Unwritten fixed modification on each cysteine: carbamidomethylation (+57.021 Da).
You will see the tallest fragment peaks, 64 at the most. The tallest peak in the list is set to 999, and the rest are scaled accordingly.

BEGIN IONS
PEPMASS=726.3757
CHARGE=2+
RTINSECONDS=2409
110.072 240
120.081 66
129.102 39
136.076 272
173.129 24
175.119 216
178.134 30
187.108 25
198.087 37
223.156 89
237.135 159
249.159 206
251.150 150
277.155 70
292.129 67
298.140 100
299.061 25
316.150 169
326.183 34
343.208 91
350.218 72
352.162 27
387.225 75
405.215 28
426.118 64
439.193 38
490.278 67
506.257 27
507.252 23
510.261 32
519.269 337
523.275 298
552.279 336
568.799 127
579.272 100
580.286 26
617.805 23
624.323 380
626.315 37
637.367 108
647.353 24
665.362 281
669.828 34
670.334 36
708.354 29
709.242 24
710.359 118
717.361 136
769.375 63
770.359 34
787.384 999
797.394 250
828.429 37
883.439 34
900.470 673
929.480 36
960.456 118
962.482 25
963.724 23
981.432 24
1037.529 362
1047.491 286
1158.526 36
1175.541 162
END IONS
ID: LSDVHLYTPNHR [high, 99%]
Elemental formula: C64H98N20O19; Calculated mass: 1450.7317 Da; Precursor mass error: +3.5 ppm; Share of listed intensity explained: 76%; From protein: Methyltransferase-like protein 22 (METTL22, Q9BUU2); Protein positions: 21-32; Order taken from the database: P9-H11
Assigned peaks: 110.072 immonium H, 136.076 immonium Y, 173.129 a2, 175.119 y1, 223.156 int. HL-CO, 237.135 int. VH, 249.159 int. LY-CO, 251.150 int. HL, 277.155 int. LY, 298.140 b3-H2O, 316.150 b3, 350.218 int. VHL, 352.162 int. DVH, 439.193 int. SDVH, 510.261 y8-H2O++, 519.269 y8++, 523.275 y4, 552.279 b5, 568.799 y9++, 617.805 y10-NH3++, 624.323 y5, 626.315 y10++, 637.367 a6, 647.353 b6-H2O, 665.362 b6, 669.828 y11++, 670.334 y11++ M+1, 717.361 p-H2O++, 769.375 y6-H2O, 770.359 y6-NH3, 787.384 y6, 828.429 b7, 883.439 y7-NH3, 900.470 y7, 929.480 b8, 1037.529 y8

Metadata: The sample was sourced from Homo sapiens. Method used for fragmentation: HCD.